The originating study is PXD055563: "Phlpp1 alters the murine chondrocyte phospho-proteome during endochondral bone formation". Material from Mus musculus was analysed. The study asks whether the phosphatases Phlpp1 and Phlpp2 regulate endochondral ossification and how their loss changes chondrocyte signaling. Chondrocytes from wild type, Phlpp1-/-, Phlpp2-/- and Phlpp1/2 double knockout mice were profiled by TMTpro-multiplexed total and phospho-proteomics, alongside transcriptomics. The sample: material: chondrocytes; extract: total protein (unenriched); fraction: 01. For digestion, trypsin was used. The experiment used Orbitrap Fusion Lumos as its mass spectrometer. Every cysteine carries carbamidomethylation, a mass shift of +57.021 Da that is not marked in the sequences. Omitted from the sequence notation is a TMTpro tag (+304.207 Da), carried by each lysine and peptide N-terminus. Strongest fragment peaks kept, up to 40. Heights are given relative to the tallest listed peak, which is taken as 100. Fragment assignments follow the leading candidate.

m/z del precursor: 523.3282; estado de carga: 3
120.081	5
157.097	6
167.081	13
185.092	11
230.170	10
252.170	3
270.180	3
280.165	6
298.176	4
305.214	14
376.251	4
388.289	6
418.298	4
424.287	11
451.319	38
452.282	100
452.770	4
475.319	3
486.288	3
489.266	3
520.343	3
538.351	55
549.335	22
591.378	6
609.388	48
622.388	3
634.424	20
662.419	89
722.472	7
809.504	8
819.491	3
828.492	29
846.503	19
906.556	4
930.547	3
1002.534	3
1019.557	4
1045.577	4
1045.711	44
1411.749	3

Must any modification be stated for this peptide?
No.

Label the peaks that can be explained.
120.081: imm F
157.097: internal-PS-CO
167.081: internal-PS-H2O
185.092: internal-PS
280.165: internal-LPS-H2O
298.176: internal-LPS
305.214: intact tag
424.287: a1
451.319: y1
452.282: b1
520.343: y2-H2O
538.351: y2
549.335: b2
591.378: y3-H2O
609.388: y3
634.424: a3
662.419: b3
722.472: y4
809.504: y5
828.492: b5-H2O
846.503: b5
906.556: y6

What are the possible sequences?
FPLPSIASK
Assignment confidence: 99%

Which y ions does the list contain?
y1, y2, y3, y4, y5 and y6.

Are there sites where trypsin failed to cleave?
No missed cleavages.

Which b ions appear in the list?
b1, b2, b3 and b5.